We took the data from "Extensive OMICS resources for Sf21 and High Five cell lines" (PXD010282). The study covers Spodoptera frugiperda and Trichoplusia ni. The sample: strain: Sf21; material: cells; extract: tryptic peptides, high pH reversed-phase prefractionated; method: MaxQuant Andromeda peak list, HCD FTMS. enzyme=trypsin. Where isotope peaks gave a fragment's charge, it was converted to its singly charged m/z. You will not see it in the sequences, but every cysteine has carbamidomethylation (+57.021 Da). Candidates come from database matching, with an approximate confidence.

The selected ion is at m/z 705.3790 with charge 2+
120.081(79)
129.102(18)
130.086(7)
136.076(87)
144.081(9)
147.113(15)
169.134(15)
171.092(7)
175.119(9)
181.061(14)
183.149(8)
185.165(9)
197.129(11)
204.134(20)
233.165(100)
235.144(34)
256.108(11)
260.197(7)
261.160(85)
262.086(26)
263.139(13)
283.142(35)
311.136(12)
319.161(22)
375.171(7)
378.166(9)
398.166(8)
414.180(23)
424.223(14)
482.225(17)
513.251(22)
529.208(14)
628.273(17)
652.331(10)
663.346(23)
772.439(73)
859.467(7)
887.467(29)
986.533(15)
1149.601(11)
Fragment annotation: [(147.11, "y1"), (260.20, "y2"), (772.44, "y7"), (887.47, "y8"), (986.53, "y9"), (1149.60, "y10"), (261.16, "b2"), (424.22, "b3"), (129.10, "y1-H2O"), (130.09, "y1-NH3"), (233.17, "a2"), (235.14, "int YV-CO"), (263.14, "int YV"), (283.14, "int PAN"), (378.17, "int YVD"), (398.17, "int DPAN"), (414.18, "int PANM"), (513.25, "int PANMV"), (120.08, "imm F"), (136.08, "imm Y")]
Likeliest peptide: LFYVDPANMVLK
Match probability: 99%
Monoisotopic mass: 1408.7425 Da
Share of listed intensity explained: 72%
Bond coverage: 6 of 11
Precursor neutral mass: 1408.743 Da